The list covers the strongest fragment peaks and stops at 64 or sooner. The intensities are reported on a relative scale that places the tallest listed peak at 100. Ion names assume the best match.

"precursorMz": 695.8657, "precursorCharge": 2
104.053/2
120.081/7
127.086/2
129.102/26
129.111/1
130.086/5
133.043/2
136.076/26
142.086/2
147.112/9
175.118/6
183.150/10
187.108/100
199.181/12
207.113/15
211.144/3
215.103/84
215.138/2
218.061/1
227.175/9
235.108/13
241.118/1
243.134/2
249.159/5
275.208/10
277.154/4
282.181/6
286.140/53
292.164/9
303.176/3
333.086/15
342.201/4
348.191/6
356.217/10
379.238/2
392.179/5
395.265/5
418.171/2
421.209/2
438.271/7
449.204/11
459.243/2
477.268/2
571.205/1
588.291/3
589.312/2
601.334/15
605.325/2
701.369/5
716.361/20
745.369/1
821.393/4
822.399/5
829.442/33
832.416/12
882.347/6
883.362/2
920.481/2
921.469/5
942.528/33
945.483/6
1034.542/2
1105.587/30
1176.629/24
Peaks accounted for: 147.112 -> y_1+ +K, 275.208 -> y_2+ +K, 438.271 -> y_3+ +Y, 601.334 -> y_4+ +Y, 716.361 -> y_5+ +D, 829.442 -> y_6+ +L, 942.528 -> y_7+ +L, 1105.587 -> y_8+ +Y, 1176.629 -> y_9+ +A, 215.103 -> b_2+ +DV, 286.140 -> b_3+ +A, 449.204 -> b_4+ +Y, 129.102 -> y_1-H2O+, 130.086 -> y_1-NH3+, 187.108 -> a_2+, 421.209 -> a_4+, 199.181 -> int LL-CO, 207.113 -> int AY-CO, 227.175 -> int LL, 235.108 -> int AY, 249.159 -> int YL-CO, 277.154 -> int YL, 292.164 -> int YK, 342.201 -> int LLD, 348.191 -> int AYL, 392.179 -> int LDY, 136.076 -> Y immonium
Match: DVAYLLDYYKK
Confidence: confident, 99%
Modified residues: none
Formula: C67H99N13O19
Calculated mass: 1389.7180 Da
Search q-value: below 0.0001
Protein: Uncharacterized protein (NVIE_018820, A0A060HKX6)
Taxon: Nitrososphaera viennensis
Stretches of unproven order: D1-V2

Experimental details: The sample analysed here came from Nitrososphaera viennensis EN76. Experimental condition: strain: EN76; material: cells; treatment: copper limitation (TETA chelator); time: 13 days; extract: TRIzol protein extract. Proteins were proteolysed with trypsin. The mass spectrometer used for acquisition was Q Exactive Plus. The peak lists were processed by MaxQuant, which moves fragments of known charge to their 1+ m/z.